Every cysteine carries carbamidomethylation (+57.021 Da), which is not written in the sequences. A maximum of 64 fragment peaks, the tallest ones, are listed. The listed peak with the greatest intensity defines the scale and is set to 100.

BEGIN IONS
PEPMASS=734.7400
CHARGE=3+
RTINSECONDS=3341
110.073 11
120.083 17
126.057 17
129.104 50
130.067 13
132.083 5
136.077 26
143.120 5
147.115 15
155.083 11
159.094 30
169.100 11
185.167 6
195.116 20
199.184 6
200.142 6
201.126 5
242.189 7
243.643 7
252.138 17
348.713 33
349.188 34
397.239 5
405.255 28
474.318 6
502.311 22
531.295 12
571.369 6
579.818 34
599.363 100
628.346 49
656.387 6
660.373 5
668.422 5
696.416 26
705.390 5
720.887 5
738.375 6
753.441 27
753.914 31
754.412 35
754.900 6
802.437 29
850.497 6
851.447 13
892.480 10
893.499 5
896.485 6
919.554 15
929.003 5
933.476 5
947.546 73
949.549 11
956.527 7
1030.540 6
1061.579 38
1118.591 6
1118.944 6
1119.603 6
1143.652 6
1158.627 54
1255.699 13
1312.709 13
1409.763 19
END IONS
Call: PPPPPLPPPGPPPLFENEGKK (prob. 0.90)
Elemental formula: C106H160N24O27 | Bond coverage: 10 of 20 | Observed mass: 2201.198 Da | Order not fixed by the main ion series: P3-L6, P13-L14, F15-K20
Marked peaks:
y1: 147.115
y7: 851.447
y9: 1061.579
y9²⁺: 531.295
y10: 1158.627
y10²⁺: 579.818
y11: 1255.699
y11²⁺: 628.346
y12: 1312.709
y13: 1409.763
y13²⁺: 705.390
y14²⁺: 753.914
y15²⁺: 802.437
b2: 195.116
b6: 599.363
b7: 696.416
b10: 947.546
y1-H2O: 129.104
a6: 571.369
a7: 668.422
a10: 919.554
int. PG: 155.083
int. PPG: 252.138
int. PPPL: 405.255
int. PPPPL: 502.311
imm(F): 120.083
y14²⁺ 13C: 754.412

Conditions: The biological source of the sample is Homo sapiens. The fragmentation method was HCD.